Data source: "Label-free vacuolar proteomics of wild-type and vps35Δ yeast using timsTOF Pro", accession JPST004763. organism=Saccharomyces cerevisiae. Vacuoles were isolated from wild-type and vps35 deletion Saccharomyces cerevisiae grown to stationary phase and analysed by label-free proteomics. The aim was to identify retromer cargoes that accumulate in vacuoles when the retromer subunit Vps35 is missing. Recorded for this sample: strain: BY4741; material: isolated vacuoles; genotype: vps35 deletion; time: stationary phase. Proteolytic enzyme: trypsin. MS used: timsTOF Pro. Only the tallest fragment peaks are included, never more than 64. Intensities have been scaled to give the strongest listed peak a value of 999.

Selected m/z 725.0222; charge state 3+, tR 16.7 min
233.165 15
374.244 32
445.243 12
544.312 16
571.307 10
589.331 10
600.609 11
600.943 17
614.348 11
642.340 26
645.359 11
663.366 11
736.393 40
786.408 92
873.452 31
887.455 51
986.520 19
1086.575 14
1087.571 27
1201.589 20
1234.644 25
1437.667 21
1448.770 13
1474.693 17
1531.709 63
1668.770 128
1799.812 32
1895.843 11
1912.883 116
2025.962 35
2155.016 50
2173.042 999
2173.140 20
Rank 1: FLLMHGTGDDNVHFQNSLK
Probability correct: 99%
Chemical formula: C96H145N27O29S
Monoisotopic mass: 2172.0422 Da
Error: +1.2 ppm
Share of listed intensity explained: 82%
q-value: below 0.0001
Measured neutral mass: 2172.045 Da
Residues the ladder does not order: T7-D9, N11-V12, Q15-K19
Fragment assignments:
- a2, 233.165
- b3, 374.244
- y5, 589.331
- y16+++, 600.609
- y16+++ iso1, 600.943
- a5, 614.348
- b5, 642.340
- y6, 736.393
- y7, 873.452
- y9, 1086.575
- y10, 1201.589
- b13, 1437.667
- y13, 1474.693
- y14, 1531.709
- y15, 1668.770
- y16, 1799.812
- b17-H2O, 1895.843
- y17, 1912.883
- y18, 2025.962
- p, 2173.042